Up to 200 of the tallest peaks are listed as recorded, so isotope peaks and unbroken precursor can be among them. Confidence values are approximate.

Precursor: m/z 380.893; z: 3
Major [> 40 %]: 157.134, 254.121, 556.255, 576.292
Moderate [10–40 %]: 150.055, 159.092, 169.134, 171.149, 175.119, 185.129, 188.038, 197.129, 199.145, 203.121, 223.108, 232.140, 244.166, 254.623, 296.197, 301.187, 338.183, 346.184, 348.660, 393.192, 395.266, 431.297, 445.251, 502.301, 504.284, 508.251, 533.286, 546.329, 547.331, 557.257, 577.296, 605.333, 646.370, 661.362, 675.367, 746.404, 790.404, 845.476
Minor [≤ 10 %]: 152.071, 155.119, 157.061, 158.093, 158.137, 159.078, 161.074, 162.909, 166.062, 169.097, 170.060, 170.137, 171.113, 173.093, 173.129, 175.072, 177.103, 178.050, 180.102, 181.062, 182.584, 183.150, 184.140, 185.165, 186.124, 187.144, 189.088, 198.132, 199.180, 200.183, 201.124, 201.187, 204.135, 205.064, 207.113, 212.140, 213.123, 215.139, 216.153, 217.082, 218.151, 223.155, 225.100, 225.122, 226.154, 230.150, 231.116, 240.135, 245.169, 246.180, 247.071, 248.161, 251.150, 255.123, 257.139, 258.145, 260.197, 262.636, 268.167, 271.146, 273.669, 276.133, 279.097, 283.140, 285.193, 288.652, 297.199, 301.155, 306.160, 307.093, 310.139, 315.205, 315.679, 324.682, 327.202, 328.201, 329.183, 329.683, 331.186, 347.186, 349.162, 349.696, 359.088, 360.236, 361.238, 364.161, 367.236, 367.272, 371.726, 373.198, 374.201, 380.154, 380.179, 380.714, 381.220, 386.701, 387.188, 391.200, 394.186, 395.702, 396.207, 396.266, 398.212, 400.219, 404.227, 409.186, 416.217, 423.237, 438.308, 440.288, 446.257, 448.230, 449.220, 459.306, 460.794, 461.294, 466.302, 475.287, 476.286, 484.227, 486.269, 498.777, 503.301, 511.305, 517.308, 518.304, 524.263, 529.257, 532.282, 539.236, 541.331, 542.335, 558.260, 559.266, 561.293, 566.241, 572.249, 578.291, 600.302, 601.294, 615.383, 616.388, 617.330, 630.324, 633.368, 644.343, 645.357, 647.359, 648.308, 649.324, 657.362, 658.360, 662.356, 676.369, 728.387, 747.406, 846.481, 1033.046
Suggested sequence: PVVVAEDGKVK
ID confidence: near certain
Molecular formula: C51H89N13O16 | Explained intensity: 22% | Bond coverage: 7 of 10 | Observed mass: 1139.657 Da
Interpreted peaks: 246.180 y2 +VK; 431.297 y4 +GK; 216.153 y4++; 546.329 y5 +D; 273.669 y5++; 675.367 y6 +E; 338.183 y6++; 746.404 y7 +A; 845.476 y8 +V; 423.237 y8++; 197.129 b2 +PV; 296.197 b3 +V; 395.266 b4 +V; 466.302 b5 +A; 657.362 y6-H2O; 329.183 y6-H2O++; 728.387 y7-H2O; 169.134 a2; 367.272 a4; 438.308 a5; 285.193 int GKV; 400.219 int DGKV; 170.137 a2 isotope; 198.132 b2 isotope; 297.199 b3 isotope; 329.683 y6-H2O++ isotope; 396.266 b4 isotope; 547.331 y5 isotope; 658.360 y6-H2O isotope; 676.369 y6 isotope; 747.406 y7 isotope; 846.481 y8 isotope

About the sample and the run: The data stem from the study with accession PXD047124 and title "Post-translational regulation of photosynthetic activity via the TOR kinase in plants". Sample origin: Nicotiana benthamiana. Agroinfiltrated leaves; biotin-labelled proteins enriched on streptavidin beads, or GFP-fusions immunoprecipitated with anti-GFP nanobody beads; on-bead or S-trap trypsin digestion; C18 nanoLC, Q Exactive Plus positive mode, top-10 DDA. Experimental condition: material: leaf; treatment: AZD-8055 (TOR inhibitor); dose: 10 µM. The proteins underwent trypsin digestion. Peptide fragmentation: HCD.